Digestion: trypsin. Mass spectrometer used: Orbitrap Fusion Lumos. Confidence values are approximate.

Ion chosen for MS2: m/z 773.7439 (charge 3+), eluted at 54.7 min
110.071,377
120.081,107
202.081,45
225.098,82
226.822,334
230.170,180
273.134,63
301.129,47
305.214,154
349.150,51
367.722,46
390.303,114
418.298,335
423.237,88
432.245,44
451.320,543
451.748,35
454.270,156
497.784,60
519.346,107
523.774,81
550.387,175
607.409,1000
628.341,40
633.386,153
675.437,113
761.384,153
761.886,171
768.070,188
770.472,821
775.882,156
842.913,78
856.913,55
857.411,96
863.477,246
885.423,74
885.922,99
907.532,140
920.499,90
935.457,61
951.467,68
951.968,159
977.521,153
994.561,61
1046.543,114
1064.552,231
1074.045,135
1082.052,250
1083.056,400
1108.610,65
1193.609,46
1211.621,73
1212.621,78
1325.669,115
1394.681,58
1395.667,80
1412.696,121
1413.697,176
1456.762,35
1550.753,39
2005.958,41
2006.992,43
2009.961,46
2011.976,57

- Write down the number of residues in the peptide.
  Its length is 16 residues.

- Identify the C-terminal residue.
  That is lysine (K).

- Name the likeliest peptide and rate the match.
  * [TMTpro]-ITNTEGGSFNSHYGVK[TMTpro] [99%]

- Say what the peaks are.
  451.320: y1 | 550.387: y2 | 607.409: y3 | 770.472: y4 | 907.532: y5 | 454.270: y5²⁺ | 994.561: y6 | 497.784: y6²⁺ | 1108.610: y7 | 628.341: y8²⁺ | 951.467: y15²⁺ | 418.298: b1 | 519.346: b2 | 633.386: b3 | 863.477: b5 | 920.499: b6 | 977.521: b7 | 1064.552: b8 | 1211.621: b9 | 1325.669: b10 | 1412.696: b11 | 856.913: b13²⁺ | 885.423: b14²⁺ | 1046.543: b8-H2O | 1193.609: b9-H2O | 1394.681: b11-H2O | 1395.667: b11-NH3 | 390.303: a1 | 768.070: precursor-NH3³⁺ | 202.081: int NS | 225.098: int SH | 273.134: int HY-CO | 301.129: int HY | 349.150: int SFN | 110.071: immonium H | 120.081: immonium F | 305.214: whole tag | 857.411: b13²⁺ iso1 | 885.922: b14²⁺ iso1 | 1212.621: b9 iso1 | 1413.697: b11 iso1

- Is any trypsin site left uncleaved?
  None were missed.

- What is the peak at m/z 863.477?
  The peak at m/z 863.477 is b5: the first 5 residues (ITNTE), charge 1+.

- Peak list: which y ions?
  y1, y2, y3, y4, y5, y6, y7, y8 and y15.

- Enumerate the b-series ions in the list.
  b1, b2, b3, b5, b6, b7, b8, b9, b10, b11, b13 and b14.